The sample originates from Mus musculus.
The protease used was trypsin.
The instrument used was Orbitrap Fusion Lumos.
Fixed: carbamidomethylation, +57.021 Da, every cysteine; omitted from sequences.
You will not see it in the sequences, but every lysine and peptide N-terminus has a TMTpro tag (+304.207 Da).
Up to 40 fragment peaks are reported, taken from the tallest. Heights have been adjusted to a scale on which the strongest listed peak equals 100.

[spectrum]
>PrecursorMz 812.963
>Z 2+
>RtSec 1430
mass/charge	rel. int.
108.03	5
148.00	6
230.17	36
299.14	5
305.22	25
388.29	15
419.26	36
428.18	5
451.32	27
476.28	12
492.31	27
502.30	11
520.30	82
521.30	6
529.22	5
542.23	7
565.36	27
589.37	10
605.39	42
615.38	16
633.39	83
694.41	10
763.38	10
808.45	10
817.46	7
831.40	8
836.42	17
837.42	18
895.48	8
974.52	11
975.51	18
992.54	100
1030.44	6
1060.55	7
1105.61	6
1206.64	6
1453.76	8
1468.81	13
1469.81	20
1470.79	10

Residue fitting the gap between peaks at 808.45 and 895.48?
That is a gap of 87.03, so it matches serine (S) (residue mass 87.03).

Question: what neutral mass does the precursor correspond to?
The neutral mass is 1623.911 Da, from (m/z − 1.00728) × 2.

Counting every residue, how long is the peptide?
The peptide has 9 residues.

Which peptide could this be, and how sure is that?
{"NTLPSNENK": "99%"}

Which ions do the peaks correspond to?
y6: 992.54
b3: 633.39
b2: 520.30
a3: 605.39
b1: 419.26
y2: 565.36
y1: 451.32
a2: 492.31
intact tag: 305.22
y6-NH3: 975.51
b3-H2O: 615.38
y6-H2O: 974.52
b2-H2O: 502.30
y4: 808.45
y3: 694.41
y5: 895.48
b7: 1060.55
b5: 817.46
y7: 1105.61
y8: 1206.64
internal PSNE: 428.18
internal PSN: 299.14

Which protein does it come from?
Thymosin beta 15b like (Tmsb15l, Q8C0W0), residues 27 to 35.

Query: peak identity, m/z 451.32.
m/z 451.32 represents y1, namely the last residue (K), charge 1+.

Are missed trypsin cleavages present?
The peptide contains none.